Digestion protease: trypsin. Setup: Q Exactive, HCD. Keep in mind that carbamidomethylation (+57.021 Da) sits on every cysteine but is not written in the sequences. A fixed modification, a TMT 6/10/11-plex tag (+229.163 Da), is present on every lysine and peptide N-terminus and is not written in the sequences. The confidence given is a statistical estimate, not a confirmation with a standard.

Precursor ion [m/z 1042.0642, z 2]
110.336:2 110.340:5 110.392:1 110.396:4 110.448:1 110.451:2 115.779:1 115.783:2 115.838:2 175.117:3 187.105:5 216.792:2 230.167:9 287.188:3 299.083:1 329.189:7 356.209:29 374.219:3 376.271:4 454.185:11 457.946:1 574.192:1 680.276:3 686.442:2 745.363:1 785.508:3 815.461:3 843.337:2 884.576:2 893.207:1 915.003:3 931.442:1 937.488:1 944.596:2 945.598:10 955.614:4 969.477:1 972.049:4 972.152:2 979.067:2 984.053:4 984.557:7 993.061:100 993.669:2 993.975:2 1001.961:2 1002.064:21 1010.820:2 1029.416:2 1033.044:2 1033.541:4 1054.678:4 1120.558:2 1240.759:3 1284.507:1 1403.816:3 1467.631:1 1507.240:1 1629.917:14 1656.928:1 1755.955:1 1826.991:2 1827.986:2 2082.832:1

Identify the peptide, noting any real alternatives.
GS[Phospho]PEYWVAVVKPGR (confidence 0.99)

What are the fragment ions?
993.061: precursor-98^2
356.209: b2-98
1629.917: y12
454.185: b2
230.167: intact tag
329.189: y3
955.614: y7
1054.678: y8
1033.541: precursor-17^2
1240.759: y9
680.276: b4
815.461: y12^2
785.508: y5
175.117: y1
1403.816: y10
287.188: b1
843.337: b5
1033.044: precursor-18^2
884.576: y6
686.442: y4
1029.416: b6
1656.928: b11-98
931.442: b6-98
745.363: b5-98

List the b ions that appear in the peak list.
b1, b2, b4, b5 and b6.

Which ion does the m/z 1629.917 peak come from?
Assignment for m/z 1629.917: y12, i.e. the last 12 residues (PEYWVAVVKPGR), charge 1+.